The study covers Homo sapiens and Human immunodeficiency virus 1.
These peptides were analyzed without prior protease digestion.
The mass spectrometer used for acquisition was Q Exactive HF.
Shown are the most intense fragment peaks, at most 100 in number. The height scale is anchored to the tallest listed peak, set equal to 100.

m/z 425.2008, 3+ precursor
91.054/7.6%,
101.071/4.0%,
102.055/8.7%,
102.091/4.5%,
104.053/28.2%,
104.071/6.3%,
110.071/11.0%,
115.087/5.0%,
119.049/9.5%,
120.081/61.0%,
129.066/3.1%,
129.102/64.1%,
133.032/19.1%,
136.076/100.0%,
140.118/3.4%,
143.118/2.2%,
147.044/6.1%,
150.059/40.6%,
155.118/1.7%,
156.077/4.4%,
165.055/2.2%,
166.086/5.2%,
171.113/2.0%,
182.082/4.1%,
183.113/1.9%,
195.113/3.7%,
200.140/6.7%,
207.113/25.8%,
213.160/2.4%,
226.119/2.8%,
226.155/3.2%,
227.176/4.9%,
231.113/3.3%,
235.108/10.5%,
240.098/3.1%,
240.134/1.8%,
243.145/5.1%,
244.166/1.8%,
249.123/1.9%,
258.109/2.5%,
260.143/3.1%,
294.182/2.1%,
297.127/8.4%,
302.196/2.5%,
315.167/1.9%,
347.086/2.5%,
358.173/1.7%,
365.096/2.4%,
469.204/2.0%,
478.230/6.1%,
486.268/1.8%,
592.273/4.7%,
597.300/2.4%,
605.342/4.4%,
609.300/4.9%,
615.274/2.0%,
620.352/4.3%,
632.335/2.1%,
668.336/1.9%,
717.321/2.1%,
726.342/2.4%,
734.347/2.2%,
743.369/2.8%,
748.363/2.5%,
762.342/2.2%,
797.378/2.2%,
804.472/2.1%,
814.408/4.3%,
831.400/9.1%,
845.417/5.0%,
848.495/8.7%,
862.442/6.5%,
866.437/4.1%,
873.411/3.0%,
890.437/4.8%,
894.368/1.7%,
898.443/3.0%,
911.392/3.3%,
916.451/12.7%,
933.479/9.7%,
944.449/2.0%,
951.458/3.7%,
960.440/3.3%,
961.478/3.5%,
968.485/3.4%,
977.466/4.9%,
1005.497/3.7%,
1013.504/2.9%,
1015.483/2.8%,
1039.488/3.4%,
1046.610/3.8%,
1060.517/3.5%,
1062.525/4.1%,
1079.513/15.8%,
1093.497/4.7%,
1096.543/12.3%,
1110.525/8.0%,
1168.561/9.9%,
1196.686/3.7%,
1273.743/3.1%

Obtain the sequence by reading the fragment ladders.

Charge 3+ and m/z 425.2008 put the neutral mass of the precursor at 1272.581 Da.

y ions in order from the C-terminus, measured from water plus a proton (19.018):
y1 150.059: +131.041 = M
y2 297.127: +147.068 = F
y 911.392: +614.265 = a gap, left open
y 1039.488: +128.096 = K
y 1110.525: +71.037 = A
Last y ion to MH+: 163.06 = Y

The b-ion series, read from the N-terminus, with a start of 1.007 (one proton):
b2 235.108: +234.101 = a gap, perhaps A + Y, or F + S, or H + P
b4 478.230: +243.122 = a gap, perhaps D + K, or R + S
b5 592.273: +114.043 = N
b 977.466: +385.193 = a gap, left open
Last b ion to MH+ minus water: 278.11 = a gap, perhaps F + M

The complement of y 911.392 lies 115.03 from b 478.230: D

So far the sequence reads YAKDN<gap 385.193>FM, with masses in place of the unread parts.

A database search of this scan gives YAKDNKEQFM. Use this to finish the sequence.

Gap 385.193 -> KEQ (385.196)
Total: 1272.581 Da calculated, 1272.581 Da from the precursor.

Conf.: high, 99%
Assigned peaks: y1 150.06, y2 297.13, y7 911.39, y8 1039.49, y9 1110.53, b2 235.11, b4 478.23, b5 592.27, b8 977.47, y7-NH3 894.37, y9-NH3 1093.50, b7-H2O 831.40, b8-NH3 960.44, a2 207.11, AK internal 200.14, EQ-H2O internal 240.10, NK internal 243.15, EQ internal 258.11, AKD internal 315.17, KDN internal 358.17, KDNK internal 486.27, immonium Q 101.07, immonium E 102.06, immonium M 104.05, immonium F 120.08, immonium Y 136.08